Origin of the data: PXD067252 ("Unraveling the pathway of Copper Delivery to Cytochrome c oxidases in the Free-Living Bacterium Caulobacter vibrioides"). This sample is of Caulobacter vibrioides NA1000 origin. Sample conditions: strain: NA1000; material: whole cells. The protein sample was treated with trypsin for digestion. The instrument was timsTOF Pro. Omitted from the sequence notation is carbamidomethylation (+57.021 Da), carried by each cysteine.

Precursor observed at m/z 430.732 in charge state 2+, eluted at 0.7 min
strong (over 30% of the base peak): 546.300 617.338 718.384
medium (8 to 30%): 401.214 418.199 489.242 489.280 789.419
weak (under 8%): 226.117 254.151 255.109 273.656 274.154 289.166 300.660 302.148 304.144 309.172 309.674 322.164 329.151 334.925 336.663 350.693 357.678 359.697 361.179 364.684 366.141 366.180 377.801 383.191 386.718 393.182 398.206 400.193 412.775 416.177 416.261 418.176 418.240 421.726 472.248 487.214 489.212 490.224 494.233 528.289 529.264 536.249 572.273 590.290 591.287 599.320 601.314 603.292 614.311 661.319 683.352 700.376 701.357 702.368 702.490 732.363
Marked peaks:
mz,ion
418.240,y3
489.280,y4
546.300,y5
273.656,y5(2+)
617.338,y6
309.172,y6(2+)
718.384,y7
359.697,y7(2+)
789.419,y8
357.678,b8(2+)
401.214,y3-NH3
472.248,y4-NH3
528.289,y5-H2O
599.320,y6-H2O
300.660,y6-NH3(2+)
700.376,y7-H2O
701.357,y7-NH3
350.693,y7-H2O(2+)
226.117,b3-H2O
421.726,prec-H2O(2+)
400.193,int. GADR
Candidates:
* AATAGADRK - 99%
Chemical formula: C34H61N13O13 | Calculated mass: 859.4512 Da | Explained intensity: 69% | Bond coverage: 7 of 8 | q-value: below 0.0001 | Source protein: M16 family peptidase (CCNA_02661, A0A0H3CB39) | Residues: 479-487 | Neutral mass: 859.449 Da | Residues whose order the peaks leave open: D7-R8